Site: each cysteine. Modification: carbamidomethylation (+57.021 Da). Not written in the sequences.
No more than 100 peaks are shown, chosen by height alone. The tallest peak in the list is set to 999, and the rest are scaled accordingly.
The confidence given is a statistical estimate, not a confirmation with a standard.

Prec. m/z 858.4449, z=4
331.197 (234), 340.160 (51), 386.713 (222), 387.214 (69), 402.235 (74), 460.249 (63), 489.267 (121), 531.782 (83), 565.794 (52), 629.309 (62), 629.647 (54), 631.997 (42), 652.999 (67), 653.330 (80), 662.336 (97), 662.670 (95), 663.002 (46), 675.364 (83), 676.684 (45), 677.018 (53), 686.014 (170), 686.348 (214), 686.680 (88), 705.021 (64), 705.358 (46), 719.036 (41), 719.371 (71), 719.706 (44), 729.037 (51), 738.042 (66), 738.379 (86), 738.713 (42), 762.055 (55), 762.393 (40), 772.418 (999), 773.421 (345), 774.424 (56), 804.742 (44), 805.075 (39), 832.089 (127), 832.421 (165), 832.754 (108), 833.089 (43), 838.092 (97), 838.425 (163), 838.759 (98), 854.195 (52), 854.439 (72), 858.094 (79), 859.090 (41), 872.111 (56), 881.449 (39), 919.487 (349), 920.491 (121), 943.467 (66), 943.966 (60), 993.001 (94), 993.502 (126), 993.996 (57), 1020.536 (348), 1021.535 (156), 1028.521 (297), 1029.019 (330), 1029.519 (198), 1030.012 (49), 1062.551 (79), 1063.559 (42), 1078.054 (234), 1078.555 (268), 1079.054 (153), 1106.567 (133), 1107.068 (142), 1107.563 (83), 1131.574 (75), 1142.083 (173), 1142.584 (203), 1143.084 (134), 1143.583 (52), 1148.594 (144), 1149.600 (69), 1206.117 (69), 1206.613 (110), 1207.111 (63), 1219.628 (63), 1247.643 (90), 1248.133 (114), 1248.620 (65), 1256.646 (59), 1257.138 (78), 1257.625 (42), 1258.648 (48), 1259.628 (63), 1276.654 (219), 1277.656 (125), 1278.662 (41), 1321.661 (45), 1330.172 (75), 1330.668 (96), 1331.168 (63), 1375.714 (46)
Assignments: y3 at 331.20 | y4 at 402.24 | y5 at 489.27 | y7 at 675.36 | y8 at 772.42 | y8++ at 386.71 | y9 at 919.49 | y9++ at 460.25 | y10 at 1020.54 | y11 at 1148.59 | y12 at 1219.63 | y13 at 1276.65 | y14 at 1375.71 | b10 at 1062.55 | b10++ at 531.78 | b16++ at 943.47 | b16+++ at 629.31 | b17++ at 993.00 | b17+++ at 662.34 | b18++ at 1028.52 | b18+++ at 686.01 | b19++ at 1078.05 | b19+++ at 719.04 | b20++ at 1106.57 | b20+++ at 738.04 | b21++ at 1142.08 | b22++ at 1206.12 | b23++ at 1256.65 | b23+++ at 838.09 | b24++ at 1330.17 | y11-NH3 at 1131.57 | y11-H2O++ at 565.79 | y13-H2O at 1258.65 | y13-NH3 at 1259.63 | b15-H2O++ at 854.44 | b23-H2O++ at 1247.64 | b24-NH3++ at 1321.66 | y8++ isotope at 387.21 | b16+++ isotope at 629.65 | b17+++ isotope at 662.67 | b17+++ 2nd isotope at 663.00 | b18+++ isotope at 686.35 | b18+++ 2nd isotope at 686.68 | b19+++ isotope at 719.37 | b19+++ 2nd isotope at 719.71 | b20+++ isotope at 738.38 | b20+++ 2nd isotope at 738.71 | y8 isotope at 773.42 | y8 2nd isotope at 774.42 | b23+++ isotope at 838.43 | b23+++ 2nd isotope at 838.76 | y9 isotope at 920.49 | b16++ isotope at 943.97 | b17++ isotope at 993.50 | b17++ 2nd isotope at 994.00 | y10 isotope at 1021.54 | b18++ isotope at 1029.02 | b18++ 2nd isotope at 1029.52 | b18++ 3rd isotope at 1030.01 | b10 isotope at 1063.56 | b19++ isotope at 1078.56 | b19++ 2nd isotope at 1079.05 | b20++ isotope at 1107.07 | b20++ 2nd isotope at 1107.56 | b21++ isotope at 1142.58 | b21++ 2nd isotope at 1143.08 | b21++ 3rd isotope at 1143.58 | y11 isotope at 1149.60 | b22++ isotope at 1206.61 | b22++ 2nd isotope at 1207.11 | b23-H2O++ isotope at 1248.13 | b23++ isotope at 1257.14 | y13 isotope at 1277.66 | y13 2nd isotope at 1278.66 | b24++ isotope at 1330.67 | b24++ 2nd isotope at 1331.17
Likeliest peptide: LLSKEGPAHEPKFQYCVAVGAQTFPSVSAPSK
Probability correct: 99%
Runners-up: none
Modifications: only the fixed ones; Elemental formula: C155H240N40O46S; Calculated monoisotopic mass: 3429.7391 Da; Precursor mass error: +3.3 ppm; Intensity explained: 87%; Backbone bonds with an ion: 14 of 31; From protein: Double-stranded RNA-specific adenosine deaminase (ADAR, P55265); Neutral mass: 3429.750 Da

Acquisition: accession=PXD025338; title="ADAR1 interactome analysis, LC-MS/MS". Biological source: Homo sapiens. Digest: trypsin. Precursors were fragmented using HCD; instrument: Q Exactive.